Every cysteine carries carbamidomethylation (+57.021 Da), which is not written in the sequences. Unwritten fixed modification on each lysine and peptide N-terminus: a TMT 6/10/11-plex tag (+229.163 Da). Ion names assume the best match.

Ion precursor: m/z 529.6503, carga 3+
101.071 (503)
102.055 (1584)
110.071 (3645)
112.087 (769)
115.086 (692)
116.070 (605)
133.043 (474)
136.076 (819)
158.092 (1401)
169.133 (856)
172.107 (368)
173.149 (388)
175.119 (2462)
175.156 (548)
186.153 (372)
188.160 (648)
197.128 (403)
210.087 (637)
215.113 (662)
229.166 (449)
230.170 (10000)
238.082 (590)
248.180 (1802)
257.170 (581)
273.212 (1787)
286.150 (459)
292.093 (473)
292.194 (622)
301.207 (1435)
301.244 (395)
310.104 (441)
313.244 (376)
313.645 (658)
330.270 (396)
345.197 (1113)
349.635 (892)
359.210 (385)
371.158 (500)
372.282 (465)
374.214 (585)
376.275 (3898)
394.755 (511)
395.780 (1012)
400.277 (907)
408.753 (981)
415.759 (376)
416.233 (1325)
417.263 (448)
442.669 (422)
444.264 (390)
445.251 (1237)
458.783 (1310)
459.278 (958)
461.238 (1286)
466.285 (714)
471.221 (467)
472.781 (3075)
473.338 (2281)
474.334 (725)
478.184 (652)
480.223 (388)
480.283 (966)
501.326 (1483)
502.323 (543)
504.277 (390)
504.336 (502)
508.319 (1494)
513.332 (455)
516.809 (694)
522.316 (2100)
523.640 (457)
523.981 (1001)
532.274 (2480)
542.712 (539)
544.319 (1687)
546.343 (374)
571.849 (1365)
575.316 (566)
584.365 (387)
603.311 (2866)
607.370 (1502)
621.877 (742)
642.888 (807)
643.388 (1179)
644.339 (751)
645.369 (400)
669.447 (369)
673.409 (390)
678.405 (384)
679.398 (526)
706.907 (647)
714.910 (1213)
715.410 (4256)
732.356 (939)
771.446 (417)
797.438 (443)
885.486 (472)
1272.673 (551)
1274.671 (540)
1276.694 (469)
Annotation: y1 = 175.12 | y4 = 374.21 | y5 = 445.25 | y6 = 544.32 | y7 = 643.39 | y8 = 771.45 | y9 = 885.49 | y10++ = 621.88 | b1 = 345.20 | b3++ = 408.75 | b4++ = 472.78 | b5++ = 522.32 | b6++ = 571.85 | b7++ = 607.37 | b8++ = 642.89 | b9++ = 678.41 | y1-NH3 = 158.09 | y2-NH3 = 215.11 | y3-NH3 = 286.15 | Imm-Q = 101.07 | Imm-R-NH3 = 112.09 | tag ion = 230.17
Putative IDs:
1. DKNQVVAAAGR	very high, 99%
Mods: only the fixed ones
Molecular formula: C62[13C]8H121N19[15N]2O20
Monoisotopic mass: 1585.9306 Da
Precursor error: -1.0 ppm
Explained intensity: 33%
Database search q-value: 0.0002
From protein: Phosphatidylinositol-glycan-specific phospholipase D (GPLD1, A0A8P0PCS1)
Location: 813-823
Organism: Canis lupus

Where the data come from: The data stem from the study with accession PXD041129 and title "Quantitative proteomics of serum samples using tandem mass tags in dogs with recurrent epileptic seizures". Organism(s): Canis lupus. Sample details: material: serum. The proteins were cleaved with trypsin. Measurements were performed with Q Exactive as the instrument.